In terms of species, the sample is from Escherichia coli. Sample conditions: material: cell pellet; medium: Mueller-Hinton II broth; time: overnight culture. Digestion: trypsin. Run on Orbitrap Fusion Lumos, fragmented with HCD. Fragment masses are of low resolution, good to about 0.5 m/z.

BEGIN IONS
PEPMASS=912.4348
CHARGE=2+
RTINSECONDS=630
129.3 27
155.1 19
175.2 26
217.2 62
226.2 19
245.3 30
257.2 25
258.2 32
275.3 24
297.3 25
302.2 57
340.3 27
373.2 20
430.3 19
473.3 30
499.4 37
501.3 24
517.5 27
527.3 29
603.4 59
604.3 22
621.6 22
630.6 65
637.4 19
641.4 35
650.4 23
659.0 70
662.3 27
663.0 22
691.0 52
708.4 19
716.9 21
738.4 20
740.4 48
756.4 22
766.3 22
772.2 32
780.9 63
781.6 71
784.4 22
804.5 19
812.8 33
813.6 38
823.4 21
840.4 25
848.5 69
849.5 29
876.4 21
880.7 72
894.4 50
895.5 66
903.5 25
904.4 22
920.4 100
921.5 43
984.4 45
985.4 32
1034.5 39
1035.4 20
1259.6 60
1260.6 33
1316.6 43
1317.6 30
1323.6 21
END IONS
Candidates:
  AGAPFGPGANPM[+15.9949]HGRDQK (0.99)
Modified residues: oxidation on M12 | Elemental formula: C77H118N26O24S | Monoisotopic mass: 1822.8533 Da | Mass error: +1.0 ppm | Matched intensity: 30% | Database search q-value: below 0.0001 | Organism: Escherichia coli | Order taken from the database: A1-G2, P7-N10, P11-M12, G14-D16, Q17-K18
Ions assigned: b(2)+ or y(1)-H2O+ 129.3; y(2)-H2O+ 257.2; y(2)+ 275.3; b(4)+ 297.3; y(3)-NH3+ 373.2; a(6)+ 473.3; b(6)+ 501.3; y(5)+ 603.4; y(5)+ M+1 604.3; b(8)-H2O+ 637.4; y(12)++ 662.3; y(13)++ 691.0; b(9)-H2O+ 708.4; y(6)+ 740.4; y(15)++ 812.8; b(10)-NH3+ 823.4; b(10)+ 840.4; y(16)++ 848.5; parent-H2O++ 903.5; y(8)+ 984.4; y(8)+ M+1 985.4; y(12)+ 1323.6